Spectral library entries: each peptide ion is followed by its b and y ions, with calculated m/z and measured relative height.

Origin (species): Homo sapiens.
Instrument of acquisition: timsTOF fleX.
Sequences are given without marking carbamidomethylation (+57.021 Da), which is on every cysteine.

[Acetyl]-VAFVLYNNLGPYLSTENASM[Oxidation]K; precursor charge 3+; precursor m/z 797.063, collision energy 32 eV
883.383	91 (y8)
1015.499	100 (y18++)
1089.033	76 (y19++)
1124.551	72 (y20++)

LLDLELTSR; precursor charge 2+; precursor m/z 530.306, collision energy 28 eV
342.202	19 (b3)
363.199	23 (y3)
455.286	9 (b4)
476.283	14 (y4)
584.329	9 (b5)
605.325	52 (y5)
697.413	25 (b6)
718.409	38 (y6)
798.461	23 (b7)
833.436	100 (y7)
946.520	40 (y8)

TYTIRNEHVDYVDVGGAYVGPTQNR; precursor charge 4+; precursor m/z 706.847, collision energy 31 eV
265.118	3 (b2)
308.164	36 (y5++)
386.209	19 (y7++)
417.220	18 (y3)
467.741	25 (y8++)
518.268	12 (y4)
615.299	25 (b10++)
615.321	79 (y5)
672.342	57 (y6)
696.831	35 (b11++)
771.411	25 (y7)
803.878	51 (b13++)
853.413	27 (b14++)
878.437	4 (b7)
881.923	18 (b15++)
910.434	24 (b16++)
934.474	4 (y8)
945.953	100 (b17++)
1005.511	10 (y9)
1027.484	26 (b18++)
1077.019	18 (b19++)
1105.529	24 (b20++)
1114.564	9 (b9)
1119.554	19 (y11)
1229.591	8 (b10)
1392.654	12 (b11)

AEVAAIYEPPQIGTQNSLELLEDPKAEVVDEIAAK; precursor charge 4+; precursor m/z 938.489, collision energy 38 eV
289.187	37 (y3)
442.230	73 (b5)
555.314	95 (b6)
718.377	61 (b7)
847.420	66 (b8)
934.996	58 (y17++)
1035.054	100 (y19++)
1169.584	11 (b11)
1206.629	42 (y22++)
1235.140	99 (y23++)
1282.668	48 (b12)
1291.682	67 (y24++)

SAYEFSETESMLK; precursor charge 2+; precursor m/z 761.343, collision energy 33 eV
322.140	68 (b3)
451.182	23 (b4)
478.269	52 (y4)
598.251	29 (b5)
607.312	28 (y5)
685.283	60 (b6)
708.360	13 (y6)
837.402	51 (y7)
915.373	26 (b8)
924.434	100 (y8)
1071.503	82 (y9)
1200.545	29 (y10)